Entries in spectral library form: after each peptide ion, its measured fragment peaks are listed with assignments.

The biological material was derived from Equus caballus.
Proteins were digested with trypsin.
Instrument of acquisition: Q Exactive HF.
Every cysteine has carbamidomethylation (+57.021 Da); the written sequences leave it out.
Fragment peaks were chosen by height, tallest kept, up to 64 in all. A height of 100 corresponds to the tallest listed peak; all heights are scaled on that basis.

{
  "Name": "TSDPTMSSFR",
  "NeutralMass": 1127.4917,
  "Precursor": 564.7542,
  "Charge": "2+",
  "data": [[132.081, 6], [132.660, 6], [143.082, 12], [146.749, 6], [158.093, 7, "y1-NH3"], [159.093, 9], [161.093, 26, "a2"], [171.077, 25, "b2-H2O"], [171.113, 12, "int(PT-CO)"], [175.119, 14, "y1"], [177.103, 10], [189.088, 8, "b2"], [196.699, 47], [199.108, 12, "int(PT)"], [204.145, 6], [206.185, 5], [213.087, 8, "int(DP)"], [214.625, 6], [236.844, 6], [286.103, 9, "b3-H2O"], [286.484, 6], [303.761, 27], [496.253, 25, "y4"], [627.293, 40, "y5"], [671.021, 7], [728.342, 52, "y6"], [738.324, 9], [742.394, 9], [753.339, 6], [777.291, 7], [825.395, 100, "y7"]]
}
Confidence in the match: 99%

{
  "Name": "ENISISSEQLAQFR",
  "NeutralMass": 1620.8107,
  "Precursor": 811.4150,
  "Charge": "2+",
  "data": [[130.087, 7], [136.076, 7], [145.098, 11], [147.113, 22], [157.098, 39], [159.077, 8], [173.092, 7], [173.129, 8], [173.631, 9], [175.119, 32, "y1"], [183.077, 6], [183.114, 13], [187.072, 48], [196.936, 55], [199.072, 14], [200.180, 8], [201.088, 11], [201.124, 27], [213.087, 10], [226.082, 50, "b2-H2O"], [227.139, 7], [242.150, 8], [244.093, 82, "b2"], [258.109, 41], [258.146, 12], [276.156, 8], [284.124, 7], [286.141, 39], [294.146, 24], [297.156, 7], [303.762, 23], [311.173, 30], [312.156, 8], [314.135, 9], [341.147, 10], [343.163, 8], [357.177, 12, "b3"], [375.170, 10], [375.223, 12], [398.204, 7], [408.188, 28], [426.199, 33, "b4-H2O"], [440.214, 8], [450.247, 10, "y3"], [488.311, 13], [521.286, 10, "y4"], [579.813, 7], [634.367, 23, "y5"], [648.337, 14], [681.353, 6, "y12-NH3^2+"], [749.385, 31], [762.427, 25, "y6"], [845.163, 7], [862.466, 31], [891.471, 11, "y7"], [917.474, 10], [933.512, 25], [978.500, 13, "y8"], [1034.555, 30], [1065.534, 100, "y9"], [1145.590, 9], [1163.594, 9], [1178.615, 26, "y10"], [1265.652, 63, "y11"]]
}
Confidence in the match: 99%

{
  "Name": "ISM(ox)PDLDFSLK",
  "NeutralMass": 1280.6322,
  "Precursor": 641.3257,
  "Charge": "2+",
  "data": [[130.086, 22, "y1-NH3"], [136.076, 62], [143.081, 17], [143.506, 14], [147.113, 29, "y1"], [154.050, 26], [155.118, 22], [159.076, 14], [159.092, 22], [173.129, 18, "a2"], [174.212, 12], [175.119, 17], [178.053, 72], [181.097, 16], [183.149, 14], [197.833, 64], [197.846, 28], [197.856, 29], [197.864, 20], [200.216, 14], [201.124, 17, "b2"], [210.025, 54], [213.087, 24], [228.135, 14], [235.074, 16], [244.166, 15], [249.160, 74], [277.154, 20], [303.756, 63], [347.228, 34, "y3"], [349.139, 16], [361.579, 14], [441.196, 17, "int(PDLD)"], [494.296, 63, "y4"], [588.266, 25, "int(PDLDF)"], [613.416, 16], [722.404, 52, "y6"], [735.349, 20], [842.442, 17], [934.487, 100, "y8"]]
}
Confidence in the match: 99%